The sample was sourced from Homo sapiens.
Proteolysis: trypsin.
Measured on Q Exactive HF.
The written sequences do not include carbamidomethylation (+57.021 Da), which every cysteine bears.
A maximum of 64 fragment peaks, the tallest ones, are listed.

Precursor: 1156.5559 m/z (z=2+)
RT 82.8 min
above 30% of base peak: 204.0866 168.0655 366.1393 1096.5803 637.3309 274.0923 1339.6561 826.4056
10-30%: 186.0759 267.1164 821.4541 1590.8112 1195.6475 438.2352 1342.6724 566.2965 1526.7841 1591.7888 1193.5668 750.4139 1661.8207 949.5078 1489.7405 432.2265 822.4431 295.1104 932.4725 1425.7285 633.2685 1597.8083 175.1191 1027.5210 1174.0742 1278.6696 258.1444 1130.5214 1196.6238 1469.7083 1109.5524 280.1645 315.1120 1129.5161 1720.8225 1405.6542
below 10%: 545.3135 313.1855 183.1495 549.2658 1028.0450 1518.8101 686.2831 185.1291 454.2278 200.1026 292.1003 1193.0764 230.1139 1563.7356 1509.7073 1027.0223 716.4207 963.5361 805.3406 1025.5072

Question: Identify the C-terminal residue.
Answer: That is lysine (K).

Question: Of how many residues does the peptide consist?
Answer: 21 amino acid residues.

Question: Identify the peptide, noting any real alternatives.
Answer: GGYGSTQATFM[+15.9949]VFQALAQYQK
Probability: 0.99

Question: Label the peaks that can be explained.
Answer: 258.1444 (y2-NH3+), 313.1855 (int QAL), 438.2352 (y3+), 549.2658 (y4-NH3+), 566.2965 (y4+), 633.2685 (b7-H2O+), 637.3309 (y5+), 750.4139 (y6+), 805.3406 (b9-H2O+), 821.4541 (y7+), 932.4725 (y8-NH3+), 949.5078 (y8+), 1096.5803 (y9+), 1195.6475 (y10+), 1342.6724 (y11+), 1489.7405 (y12+), 1590.8112 (y13+), 1661.8207 (y14+)

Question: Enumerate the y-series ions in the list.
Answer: y3, y4, y5, y6, y7, y8, y9, y10, y11, y12, y13 and y14.

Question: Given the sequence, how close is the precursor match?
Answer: m/z calculated: 1156.5544. Resulting error: +1.3 ppm.